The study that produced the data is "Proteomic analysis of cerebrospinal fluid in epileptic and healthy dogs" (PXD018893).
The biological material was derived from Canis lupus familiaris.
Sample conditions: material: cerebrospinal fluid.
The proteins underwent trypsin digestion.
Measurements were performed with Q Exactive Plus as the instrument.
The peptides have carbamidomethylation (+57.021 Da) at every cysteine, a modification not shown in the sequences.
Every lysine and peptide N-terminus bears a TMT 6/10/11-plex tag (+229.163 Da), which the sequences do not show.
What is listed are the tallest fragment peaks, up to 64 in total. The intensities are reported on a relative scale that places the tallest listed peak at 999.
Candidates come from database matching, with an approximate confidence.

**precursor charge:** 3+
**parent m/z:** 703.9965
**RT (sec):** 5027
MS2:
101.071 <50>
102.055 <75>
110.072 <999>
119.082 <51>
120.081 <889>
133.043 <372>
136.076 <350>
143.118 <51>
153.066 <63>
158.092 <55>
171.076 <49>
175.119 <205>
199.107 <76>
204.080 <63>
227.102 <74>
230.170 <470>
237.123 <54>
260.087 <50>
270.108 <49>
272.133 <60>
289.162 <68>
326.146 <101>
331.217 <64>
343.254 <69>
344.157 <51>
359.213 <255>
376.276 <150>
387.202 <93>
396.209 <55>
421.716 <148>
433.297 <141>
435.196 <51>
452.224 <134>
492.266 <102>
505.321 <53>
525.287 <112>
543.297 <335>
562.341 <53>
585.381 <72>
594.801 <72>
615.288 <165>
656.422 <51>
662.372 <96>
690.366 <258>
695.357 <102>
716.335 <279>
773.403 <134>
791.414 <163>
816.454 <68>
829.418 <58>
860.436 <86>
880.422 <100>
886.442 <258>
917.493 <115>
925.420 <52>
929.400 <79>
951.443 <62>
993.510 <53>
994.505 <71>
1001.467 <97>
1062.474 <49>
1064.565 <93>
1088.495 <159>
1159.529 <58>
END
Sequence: EPSFTCASDGLTYYNR [0.99]
Modified residues: only the fixed ones
Elemental formula: C89[13C]4H137N22[15N]O31S
Monoisotopic mass: 2108.9676 Da
Precursor mass error: +0.0 ppm
Matched intensity: 59%
Fragment ions:
175.119  y1
289.162  y2
452.224  y3
615.288  y4
716.335  y5
829.418  y6
886.442  y7
1001.467  y8
1088.495  y9
1159.529  y10
359.213  b1
543.297  b3
690.366  b4
791.414  b5
951.443  b6
158.092  y1-NH3
272.133  y2-NH3
435.196  y3-NH3
525.287  b3-H2O
773.403  b5-H2O
331.217  a1
662.372  a4
260.087  internal SDG
102.055  Imm-E
120.081  Imm-F
133.043  Imm-C(cam)
136.076  Imm-Y
230.170  intact tag